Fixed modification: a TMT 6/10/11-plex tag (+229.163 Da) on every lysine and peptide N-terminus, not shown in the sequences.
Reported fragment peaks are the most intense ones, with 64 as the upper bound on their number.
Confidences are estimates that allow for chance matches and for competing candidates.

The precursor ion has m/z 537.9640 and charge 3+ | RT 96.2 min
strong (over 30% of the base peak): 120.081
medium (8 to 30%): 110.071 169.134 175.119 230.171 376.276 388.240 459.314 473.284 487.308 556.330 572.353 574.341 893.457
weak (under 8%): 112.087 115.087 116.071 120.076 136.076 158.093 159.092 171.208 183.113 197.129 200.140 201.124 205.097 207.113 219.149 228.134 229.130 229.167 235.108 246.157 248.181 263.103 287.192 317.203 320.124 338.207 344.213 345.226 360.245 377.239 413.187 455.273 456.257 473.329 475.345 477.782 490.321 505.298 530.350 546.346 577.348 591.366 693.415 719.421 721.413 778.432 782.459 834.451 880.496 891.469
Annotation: 120.081: imm(F) | 230.171: whole tag | 175.119: y1 | 574.341: b4 | 473.284: y4 | 893.457: b7 | 487.308: b3 | 556.330: b4-H2O | 388.240: b2 | 572.353: y5 | 459.314: a3 | 719.421: y6 | 345.226: y3 | 891.469: y8 | 320.124: internal FGD | 456.257: y4-NH3 | 228.134: internal VQ | 246.157: y2 | 360.245: a2 | 207.113: internal SF-CO | 229.130: y2-NH3 | 235.108: internal SF | 287.192: b1 | 834.451: y7 | 158.093: y1-NH3 | 546.346: a4 | 778.432: b6 | 455.273: y4-H2O | 200.140: internal VQ-CO | 263.103: internal DF | 112.087: imm(R-NH3) | 693.415: a5 | 721.413: b5 | 205.097: internal FG | 183.113: internal TV-H2O | 201.124: internal TV
What it could be:
1) GTVSFGDFVQVAR [0.99]
Theoretical neutral mass: 1610.8619 Da
Explained intensity: 77%
Backbone bonds with an ion: 12 of 12
Protein: Syntaxin-binding protein 4 (STXBP4, Q6ZWJ1)
Residues: 249-261
Measured neutral mass: 1610.870 Da
Stretches of unproven order: none

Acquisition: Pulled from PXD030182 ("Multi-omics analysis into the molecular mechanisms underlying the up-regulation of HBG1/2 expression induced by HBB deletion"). In terms of species, the sample is from Homo sapiens. Sample conditions: strain: HUDEP2; material: cells; mixed conditions: wild type and HBB knockout. Proteins were proteolysed with trypsin. The fragmentation method was HCD, and the measurements were made on LTQ Orbitrap.